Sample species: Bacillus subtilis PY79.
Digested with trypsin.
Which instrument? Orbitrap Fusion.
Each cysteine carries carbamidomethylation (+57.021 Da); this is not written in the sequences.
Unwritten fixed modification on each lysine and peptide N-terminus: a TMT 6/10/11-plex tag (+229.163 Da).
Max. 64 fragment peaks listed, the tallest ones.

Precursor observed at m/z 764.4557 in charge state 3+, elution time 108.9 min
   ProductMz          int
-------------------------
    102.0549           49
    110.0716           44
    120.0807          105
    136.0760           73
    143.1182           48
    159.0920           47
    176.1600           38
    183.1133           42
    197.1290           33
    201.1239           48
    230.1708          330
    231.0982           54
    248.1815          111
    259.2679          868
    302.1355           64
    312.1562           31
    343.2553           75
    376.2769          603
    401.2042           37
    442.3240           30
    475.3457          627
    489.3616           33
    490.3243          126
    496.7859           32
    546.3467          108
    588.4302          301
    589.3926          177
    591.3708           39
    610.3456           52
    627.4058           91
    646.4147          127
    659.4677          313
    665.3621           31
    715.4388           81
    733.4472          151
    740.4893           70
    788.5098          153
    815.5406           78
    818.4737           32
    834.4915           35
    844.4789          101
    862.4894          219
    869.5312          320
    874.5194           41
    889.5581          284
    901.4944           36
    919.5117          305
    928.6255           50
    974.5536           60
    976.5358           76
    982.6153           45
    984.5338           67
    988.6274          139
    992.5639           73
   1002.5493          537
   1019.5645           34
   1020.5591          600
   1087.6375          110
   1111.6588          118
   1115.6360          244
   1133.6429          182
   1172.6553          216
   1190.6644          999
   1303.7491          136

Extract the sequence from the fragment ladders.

The precursor's neutral mass is 2290.345 Da, given m/z 764.4557 and charge 3+.

y ions in order from the C-terminus, measured from water plus a proton (19.018):
y1 376.2769: +357.2591 = K(+229.16)
y2 475.3457: +99.0688 = V
y3 588.4302: +113.0845 = L/I
y4 659.4677: +71.0375 = A
y5 788.5098: +129.0421 = E
y6 889.5581: +101.0483 = T
y7 988.6274: +99.0693 = V
Step from the last y ion to MH+: 1302.73 = an open gap

b series | from N-terminus | start H+ (1.007):
b1 343.2553: +342.2480 = L/I with the terminal +229.16
b2 490.3243: +147.0690 = F
b3 589.3926: +99.0683 = V
b4 646.4147: +57.0221 = G
b5 733.4472: +87.0325 = S
b6 862.4894: +129.0422 = E
b7 919.5117: +57.0223 = G
b8 1020.5591: +101.0474 = T
b9 1133.6429: +113.0838 = L/I
b10 1190.6644: +57.0215 = G
b11 1303.7491: +113.0847 = L/I

Record: peptide LFVGSEGTLGIVTEAIVK, matched; mass 2290.355 Da, calculated. The ladders do not distinguish L from I.

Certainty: very strong, 99%
Peak labels: imm E (102.0549) | imm F (120.0807) | internal VT-H2O (183.1133) | internal VT (201.1239) | intact tag (230.1708) | internal TE (231.0982) | internal TEA (302.1355) | b1 (343.2553) | y1 (376.2769) | internal EGTL (401.2042) | y2 (475.3457) | b2 (490.3243) | y3 (588.4302) | b3 (589.3926) | y10-H2O 2+ (627.4058) | b4 (646.4147) | y4 (659.4677) | b5 (733.4472) | y5 (788.5098) | a6 (834.4915) | b6-H2O (844.4789) | b6 (862.4894) | y6 (889.5581) | b7-H2O (901.4944) | b7 (919.5117) | y7 (988.6274) | a8 (992.5639) | b8-H2O (1002.5493) | b8 (1020.5591) | b9-H2O (1115.6360) | b9 (1133.6429) | b10-H2O (1172.6553) | b10 (1190.6644) | b11 (1303.7491)